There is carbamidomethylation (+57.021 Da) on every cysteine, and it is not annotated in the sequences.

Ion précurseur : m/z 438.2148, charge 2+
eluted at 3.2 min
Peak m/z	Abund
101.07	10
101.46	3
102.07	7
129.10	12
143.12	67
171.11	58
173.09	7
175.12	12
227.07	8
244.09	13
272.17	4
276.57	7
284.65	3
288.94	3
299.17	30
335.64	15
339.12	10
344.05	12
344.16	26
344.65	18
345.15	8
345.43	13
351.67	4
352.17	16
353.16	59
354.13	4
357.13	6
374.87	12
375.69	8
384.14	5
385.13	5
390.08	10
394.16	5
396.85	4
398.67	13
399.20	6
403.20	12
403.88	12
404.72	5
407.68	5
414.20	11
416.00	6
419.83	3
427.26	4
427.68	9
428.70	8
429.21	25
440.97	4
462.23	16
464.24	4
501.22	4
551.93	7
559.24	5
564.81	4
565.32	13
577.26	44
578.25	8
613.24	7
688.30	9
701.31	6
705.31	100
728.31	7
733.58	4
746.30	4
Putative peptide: AVQDSAER
P(correct): 0.99
Mods: none; Mass error: +0.7 ppm; Protein's organism: Homo sapiens; Observed mass: 874.415 Da
Peak assignments:
* 705.31 = y6
* 143.12 = a2
* 353.16 = y6²⁺
* 171.11 = b2
* 577.26 = y5
* 299.17 = b3
* 344.16 = y6-H2O²⁺
* 429.21 = precursor-H2O²⁺
* 462.23 = y4
* 244.09 = QD internal
* 175.12 = y1
* 414.20 = b4
* 101.07 = immonium Q
* 688.30 = y6-NH3
* 701.31 = b7
* 559.24 = y5-H2O
* 501.22 = b5

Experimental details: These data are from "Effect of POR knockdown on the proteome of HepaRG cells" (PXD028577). Sample: Homo sapiens. Sample details: strain: HepaRG; material: differentiated HepaRG cells; genotype: vector control. Protease used: trypsin. Recorded on 6550 iFunnel Q-TOF LC/MS.